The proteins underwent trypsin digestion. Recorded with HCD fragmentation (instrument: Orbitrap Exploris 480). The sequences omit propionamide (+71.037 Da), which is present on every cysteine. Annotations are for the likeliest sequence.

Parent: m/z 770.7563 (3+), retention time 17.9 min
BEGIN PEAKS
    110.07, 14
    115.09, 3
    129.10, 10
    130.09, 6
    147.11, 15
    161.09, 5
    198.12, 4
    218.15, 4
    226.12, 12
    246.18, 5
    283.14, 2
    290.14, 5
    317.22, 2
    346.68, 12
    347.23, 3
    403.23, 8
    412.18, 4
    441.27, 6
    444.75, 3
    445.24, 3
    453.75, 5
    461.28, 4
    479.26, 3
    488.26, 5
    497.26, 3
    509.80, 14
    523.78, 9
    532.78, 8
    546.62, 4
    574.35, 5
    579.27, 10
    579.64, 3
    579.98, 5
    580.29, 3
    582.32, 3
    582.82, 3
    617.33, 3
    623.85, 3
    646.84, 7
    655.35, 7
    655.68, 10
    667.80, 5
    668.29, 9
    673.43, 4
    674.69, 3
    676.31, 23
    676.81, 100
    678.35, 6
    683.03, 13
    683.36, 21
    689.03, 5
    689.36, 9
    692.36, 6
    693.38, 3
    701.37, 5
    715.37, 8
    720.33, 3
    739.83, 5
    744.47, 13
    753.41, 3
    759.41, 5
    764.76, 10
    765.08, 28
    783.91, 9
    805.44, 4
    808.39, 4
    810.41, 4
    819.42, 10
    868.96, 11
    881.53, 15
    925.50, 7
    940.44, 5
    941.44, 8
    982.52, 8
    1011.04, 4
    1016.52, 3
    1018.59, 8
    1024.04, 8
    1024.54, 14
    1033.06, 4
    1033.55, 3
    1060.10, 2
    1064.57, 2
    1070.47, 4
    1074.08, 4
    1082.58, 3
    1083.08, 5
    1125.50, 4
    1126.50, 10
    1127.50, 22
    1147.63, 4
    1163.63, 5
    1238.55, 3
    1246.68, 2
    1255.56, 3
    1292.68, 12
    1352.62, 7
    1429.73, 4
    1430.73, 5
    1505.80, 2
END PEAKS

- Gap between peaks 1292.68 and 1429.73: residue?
  It works out to 137.05, which fits histidine (H) (residue mass 137.06).

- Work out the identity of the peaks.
  147.11: y1+ +K, 246.18: y2+ +V, 347.23: y3+ +T, 461.28: y4+ +N, 574.35: y5+ +L, 673.43: y6+ +V, 744.47: y7+ +A, 881.53: y8+ +H, 441.27: y8++, 1018.59: y9+ +H, 509.80: y9++, 1147.63: y10+ +E, 1246.68: y11+ +V, 623.85: y11++, 1505.80: y14+ +TSA, 753.41: y14++, 579.27: b5+, 290.14: b5++, 692.36: b6+ +I, 346.68: b6++, 805.44: b7+ +I, 403.23: b7++, 453.75: b8++ +T, 497.26: b9++ +S, 1064.57: b10+ +A, 532.78: b10++, 1163.63: b11+ +V, 582.32: b11++, 1292.68: b12+ +E, 646.84: b12++, 1429.73: b13+ +H, 715.37: b13++, 783.91: b14++ +H, 819.42: b15++ +A, 868.96: b16++ +V, 925.50: b17++ +L, 982.52: b18++ +N, 1033.06: b19++ +T, 1082.58: b20++ +V, 129.10: y1-H2O+, 130.09: y1-NH3+, 444.75: b8-H2O++, 445.24: b8-NH3++, 488.26: b9-H2O++, 523.78: b10-H2O++, 810.41: b15-H2O++, 1024.04: b19-H2O++, 1024.54: b19-NH3++, 1074.08: b20-NH3++, 764.76: prec-H2O+++, 765.08: prec-NH3+++, 110.07: immonium H, 582.82: b11++ M+1, 1083.08: b20++ M+1, 1430.73: b13+ M+1

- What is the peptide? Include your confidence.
  NRGNHIITSAVEHHAVLNTVK, probability 0.99

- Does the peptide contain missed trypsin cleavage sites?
  The enzyme failed to cut after R2, giving a count of 1.